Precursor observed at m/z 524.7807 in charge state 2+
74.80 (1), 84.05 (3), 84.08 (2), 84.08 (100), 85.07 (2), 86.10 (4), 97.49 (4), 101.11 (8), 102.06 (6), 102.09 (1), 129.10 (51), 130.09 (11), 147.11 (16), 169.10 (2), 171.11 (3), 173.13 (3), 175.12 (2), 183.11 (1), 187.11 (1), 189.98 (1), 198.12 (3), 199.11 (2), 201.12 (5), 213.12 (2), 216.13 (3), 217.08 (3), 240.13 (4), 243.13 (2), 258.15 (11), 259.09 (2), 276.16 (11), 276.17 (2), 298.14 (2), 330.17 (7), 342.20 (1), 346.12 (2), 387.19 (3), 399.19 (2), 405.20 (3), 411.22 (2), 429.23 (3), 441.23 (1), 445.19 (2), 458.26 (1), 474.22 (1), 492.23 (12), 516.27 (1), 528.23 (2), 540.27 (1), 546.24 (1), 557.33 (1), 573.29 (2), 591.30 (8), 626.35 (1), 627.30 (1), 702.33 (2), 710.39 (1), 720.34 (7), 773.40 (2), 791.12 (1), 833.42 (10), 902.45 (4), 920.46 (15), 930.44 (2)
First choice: KSLEVSEEK (prob. 0.99)
Calculated monoisotopic mass: 1047.5448 Da | Backbone bonds with an ion: 8 of 8 | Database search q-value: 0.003 | Peptide ends: one end was not made by the enzyme | Order not fixed by the main ion series: none
Peak assignments:
74.80 1 ?
84.05 3 imm E-H2O
84.08 2 ?
84.08 100 imm K-NH3
85.07 2 ?
86.10 4 imm L/I
97.49 4 ?
101.11 8 a1
102.06 6 imm E
102.09 1 ?
129.10 51 y1-H2O
130.09 11 y1-NH3
147.11 16 y1
169.10 2 ?
171.11 3 ?
173.13 3 ?
175.12 2 ?
183.11 1 ?
187.11 1 ?
189.98 1 ?
198.12 3 b2-H2O
199.11 2 b2-NH3
201.12 5 ?
213.12 2 ?
216.13 3 b2
217.08 3 ?
240.13 4 ?
243.13 2 ?
258.15 11 y2-H2O
259.09 2 ?
276.16 11 y2
276.17 2 ?
298.14 2 ?
330.17 7 internal SLE
342.20 1 internal LEV
346.12 2 internal SEE
387.19 3 y3-H2O
399.19 2 ?
405.20 3 y3
411.22 2 ?
429.23 3 internal SLEV
441.23 1 b4-NH3
445.19 2 internal EVSE
458.26 1 b4
474.22 1 y4-H2O
492.23 12 y4
516.27 1 p-NH3 2+
528.23 2 ?
540.27 1 ?
546.24 1 ?
557.33 1 b5
573.29 2 y5-H2O
591.30 8 y5
626.35 1 b6-H2O
627.30 1 ?
702.33 2 y6-H2O
710.39 1 ?
720.34 7 y6
773.40 2 b7
791.12 1 ?
833.42 10 y7
902.45 4 b8
920.46 15 y8
930.44 2 ?

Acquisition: Conditions of this sample: organism: Pleuromamma xiphias; material: whole body (single copepod); setting: open ocean, subtropical Atlantic, plankton tow. The peptides come from proteins digested with trypsin. Data were collected with HCD fragmentation on Q Exactive.